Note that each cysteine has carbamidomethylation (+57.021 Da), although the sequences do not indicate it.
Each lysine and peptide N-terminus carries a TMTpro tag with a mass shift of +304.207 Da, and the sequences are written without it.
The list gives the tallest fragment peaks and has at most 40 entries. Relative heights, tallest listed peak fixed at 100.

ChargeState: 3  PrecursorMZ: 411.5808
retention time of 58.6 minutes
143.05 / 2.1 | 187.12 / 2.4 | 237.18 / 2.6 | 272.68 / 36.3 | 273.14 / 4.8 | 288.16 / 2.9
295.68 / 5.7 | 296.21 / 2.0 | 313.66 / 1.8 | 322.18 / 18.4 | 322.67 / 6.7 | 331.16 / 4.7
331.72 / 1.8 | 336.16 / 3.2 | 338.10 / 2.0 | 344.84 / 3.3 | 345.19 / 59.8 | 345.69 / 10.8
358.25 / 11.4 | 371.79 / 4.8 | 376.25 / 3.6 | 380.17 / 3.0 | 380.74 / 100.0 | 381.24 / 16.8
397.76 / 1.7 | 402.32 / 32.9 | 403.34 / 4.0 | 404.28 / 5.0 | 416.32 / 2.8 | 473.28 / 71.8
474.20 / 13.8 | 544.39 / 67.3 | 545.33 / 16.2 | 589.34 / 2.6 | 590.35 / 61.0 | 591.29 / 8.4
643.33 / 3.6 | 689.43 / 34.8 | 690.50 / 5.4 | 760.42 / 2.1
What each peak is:
y2 +IR 288.16
y3 +N 402.32
y4++ +A 237.18
y5 +A 544.39
y5++ 272.68
y6 +V 643.33
y6++ 322.18
b1 +V 404.28
b3 +GE 590.35
b4 +V 689.43
b4++ 345.19
b5 +A 760.42
b5++ 380.74
b6++ +A 416.32
b4-H2O++ 336.16
b5-H2O++ 371.79
a1 376.25
y4 or b7++ 473.28
y3 M+1 403.34
y5 M+1 545.33
b3 M+1 591.29
b4 M+1 690.50
Putative peptide: VGEVAANIR [99%]
Modified residues: only the fixed ones
Elemental formula: C47[13C]7H94N14[15N]2O16
Precursor error: -0.3 ppm
Explained intensity: 85%
Cleavages seen: 6 of 8
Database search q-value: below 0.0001
Protein: Large ribosomal subunit protein uL6 (rplF, A0ABY3WJQ5)
Residues: 142-150
Taxon: Streptomyces formicae

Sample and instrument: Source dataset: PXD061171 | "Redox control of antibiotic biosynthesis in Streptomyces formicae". The sample is from Streptomyces formicae. Conditions of this sample: material: whole-cell biomass; medium: SFM agar; time: 5 days growth. Digestion enzyme: trypsin. Spectra were recorded on Orbitrap Eclipse using CID fragmentation. MS2 resolution: low (0.5 m/z tolerance).